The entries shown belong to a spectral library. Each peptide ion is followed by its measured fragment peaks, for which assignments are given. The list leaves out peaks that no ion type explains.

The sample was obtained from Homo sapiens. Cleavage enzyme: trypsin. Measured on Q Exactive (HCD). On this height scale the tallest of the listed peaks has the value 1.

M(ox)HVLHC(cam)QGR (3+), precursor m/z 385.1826
110.071 | 1.000 H immonium
520.229 | 0.954 y4
329.147 | 0.532 y5^2
360.199 | 0.316 y3
336.171 | 0.300 y8^3
657.287 | 0.277 y5
221.103 | 0.244 b2-CH4SO
770.370 | 0.214 y6
232.140 | 0.182 y2
435.223 | 0.182 y7^2
133.043 | 0.170 C(cam) immonium
363.850 | 0.169 precursor-CH4SO^3
209.140 | 0.127 internal HV-CO
175.119 | 0.121 y1
237.134 | 0.116 internal HV
320.171 | 0.112 b3-CH4SO
285.101 | 0.109 b2
503.202 | 0.105 y4-NH3
343.172 | 0.105 y3-NH3
260.618 | 0.093 y4^2
503.752 | 0.091 y8^2
251.150 | 0.083 internal LH
433.255 | 0.075 b4-CH4SO
497.254 | 0.068 b4
350.218 | 0.063 internal HVL
869.438 | 0.054 y7
289.096 | 0.051 internal C(cam)Q
158.092 | 0.046 y1-NH3
223.155 | 0.037 internal LH-CO
112.087 | 0.036 R-NH3 immonium
Confidence: high